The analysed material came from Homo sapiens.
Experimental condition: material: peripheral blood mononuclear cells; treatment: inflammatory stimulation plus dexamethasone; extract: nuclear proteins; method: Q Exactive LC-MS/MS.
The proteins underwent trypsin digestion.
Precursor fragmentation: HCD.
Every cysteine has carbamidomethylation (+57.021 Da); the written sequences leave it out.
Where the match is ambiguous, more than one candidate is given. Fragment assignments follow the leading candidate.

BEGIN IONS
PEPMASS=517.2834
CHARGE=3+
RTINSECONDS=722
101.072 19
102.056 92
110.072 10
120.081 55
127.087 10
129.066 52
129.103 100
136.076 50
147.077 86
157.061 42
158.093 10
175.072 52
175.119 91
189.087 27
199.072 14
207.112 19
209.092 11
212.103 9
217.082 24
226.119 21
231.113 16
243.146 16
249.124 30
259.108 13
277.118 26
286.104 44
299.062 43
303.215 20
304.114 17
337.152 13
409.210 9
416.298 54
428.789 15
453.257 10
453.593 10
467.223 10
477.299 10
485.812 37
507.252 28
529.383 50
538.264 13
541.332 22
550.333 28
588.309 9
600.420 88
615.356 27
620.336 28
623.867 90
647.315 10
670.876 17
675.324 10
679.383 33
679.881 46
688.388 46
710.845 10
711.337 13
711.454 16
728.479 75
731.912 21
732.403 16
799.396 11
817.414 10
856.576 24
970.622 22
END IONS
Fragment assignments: 175.12 (y1+ +R), 303.22 (y2+ +K), 416.30 (y3+ +L), 529.38 (y4+ +L), 600.42 (y5+ +A), 728.48 (y6+ +Q), 856.58 (y7+ +K), 428.79 (y7++), 970.62 (y8+ +N), 485.81 (y8++), 550.33 (y9++ +E), 623.87 (y10++ +F), 688.39 (y11++ +E), 731.91 (y12++ +S), 175.07 (b2+ +SS), 304.11 (b3+ +E), 158.09 (y1-NH3+), 711.45 (y6-NH3+), 477.30 (y8-NH3++), 541.33 (y9-H2O++), 615.36 (y10-NH3++), 679.38 (y11-H2O++), 679.88 (y11-NH3++), 157.06 (b2-H2O+), 286.10 (b3-H2O+), 147.08 (a2+), 189.09 (internal SE-CO), 199.07 (internal SE-H2O), 217.08 (internal SE), 243.15 (internal NK), 249.12 (internal EF-CO), 259.11 (internal EF-H2O), 277.12 (internal EF), 101.07 (Q immonium), 102.06 (E immonium), 120.08 (F immonium)
Match: SSEFENKQALLKR (99%)
Modified residues: none | Monoisotopic mass: 1548.8260 Da | Backbone bonds with an ion: 12 of 12 | From protein: Serine-protein kinase ATM (ATM, Q13315) | Location: 2407-2419 | Organism: Homo sapiens | Measured neutral mass: 1548.828 Da | Order not fixed by the main ion series: none